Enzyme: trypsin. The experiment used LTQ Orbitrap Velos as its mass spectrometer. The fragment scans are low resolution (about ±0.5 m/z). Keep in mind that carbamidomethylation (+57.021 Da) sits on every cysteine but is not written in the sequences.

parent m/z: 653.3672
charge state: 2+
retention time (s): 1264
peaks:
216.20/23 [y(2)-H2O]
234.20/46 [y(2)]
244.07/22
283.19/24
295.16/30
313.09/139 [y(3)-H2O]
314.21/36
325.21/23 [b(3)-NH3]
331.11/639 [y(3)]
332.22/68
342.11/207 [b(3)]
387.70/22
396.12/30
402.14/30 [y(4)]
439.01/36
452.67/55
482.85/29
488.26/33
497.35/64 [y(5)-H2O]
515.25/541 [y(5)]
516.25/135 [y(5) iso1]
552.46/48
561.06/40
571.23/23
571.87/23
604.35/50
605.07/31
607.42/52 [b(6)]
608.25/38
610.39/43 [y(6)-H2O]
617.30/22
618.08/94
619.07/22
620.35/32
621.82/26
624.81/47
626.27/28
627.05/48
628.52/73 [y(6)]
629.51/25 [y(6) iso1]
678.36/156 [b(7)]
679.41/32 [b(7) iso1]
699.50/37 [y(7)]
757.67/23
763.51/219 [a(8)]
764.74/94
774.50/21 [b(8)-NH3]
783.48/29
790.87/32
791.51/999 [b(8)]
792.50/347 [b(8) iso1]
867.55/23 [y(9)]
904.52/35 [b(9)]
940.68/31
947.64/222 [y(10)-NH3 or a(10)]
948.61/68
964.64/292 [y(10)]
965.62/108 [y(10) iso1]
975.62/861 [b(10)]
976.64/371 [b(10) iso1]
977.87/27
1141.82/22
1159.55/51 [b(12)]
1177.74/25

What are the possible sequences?
GQRPPAALP(+15.99)APSK, probability 90%